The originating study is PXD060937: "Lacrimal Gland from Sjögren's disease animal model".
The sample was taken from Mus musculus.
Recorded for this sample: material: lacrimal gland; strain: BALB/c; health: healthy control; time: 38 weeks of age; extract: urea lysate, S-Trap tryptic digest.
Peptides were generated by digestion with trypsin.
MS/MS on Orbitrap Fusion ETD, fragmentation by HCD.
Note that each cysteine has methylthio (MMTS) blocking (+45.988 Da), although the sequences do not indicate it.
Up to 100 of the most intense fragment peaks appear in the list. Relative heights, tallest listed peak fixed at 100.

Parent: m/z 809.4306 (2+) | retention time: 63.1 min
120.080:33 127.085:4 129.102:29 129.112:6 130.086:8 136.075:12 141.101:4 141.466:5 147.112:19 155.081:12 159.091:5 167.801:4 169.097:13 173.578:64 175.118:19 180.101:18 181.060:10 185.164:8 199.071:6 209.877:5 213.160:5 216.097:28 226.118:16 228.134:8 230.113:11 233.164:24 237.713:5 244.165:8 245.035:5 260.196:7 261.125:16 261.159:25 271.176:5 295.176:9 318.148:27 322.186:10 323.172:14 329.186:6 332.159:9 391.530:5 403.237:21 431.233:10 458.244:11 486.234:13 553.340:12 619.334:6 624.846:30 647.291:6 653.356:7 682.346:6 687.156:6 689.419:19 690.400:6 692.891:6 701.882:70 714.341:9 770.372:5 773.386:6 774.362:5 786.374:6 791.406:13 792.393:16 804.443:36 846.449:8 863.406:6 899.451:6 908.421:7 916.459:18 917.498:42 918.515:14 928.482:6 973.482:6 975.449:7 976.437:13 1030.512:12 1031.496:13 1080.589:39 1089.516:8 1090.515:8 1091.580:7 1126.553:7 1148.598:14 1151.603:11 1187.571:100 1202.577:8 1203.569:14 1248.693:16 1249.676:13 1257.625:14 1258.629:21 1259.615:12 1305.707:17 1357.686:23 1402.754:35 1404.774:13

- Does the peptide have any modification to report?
  No modifications to list.

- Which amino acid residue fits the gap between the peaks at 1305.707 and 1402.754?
  Delta = 97.047; match: proline (P) (residue mass 97.053).

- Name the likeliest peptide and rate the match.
  SQPGPAYLDTLNTLK (prob. 0.99)

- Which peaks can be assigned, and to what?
  129.102 -> y1-H2O, 130.086 -> y1-NH3, 136.075 -> imm(Y), 147.112 -> y1, 199.071 -> b2-NH3, 216.097 -> b2, 226.118 -> internal GPA, 260.196 -> y2, 323.172 -> internal PGPA, 332.159 -> internal PAY, 486.234 -> internal PGPAY, 624.846 -> y11++, 653.356 -> y12++, 689.419 -> y6, 701.882 -> y13++, 804.443 -> y7, 1080.589 -> y9, 1126.553 -> b11-NH3, 1248.693 -> y11, 1257.625 -> b12, 1258.629 -> b12 isotope, 1305.707 -> y12, 1402.754 -> y13

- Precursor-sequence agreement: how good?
  The theoretical m/z is 809.4278, which gives an error of +3.5 ppm.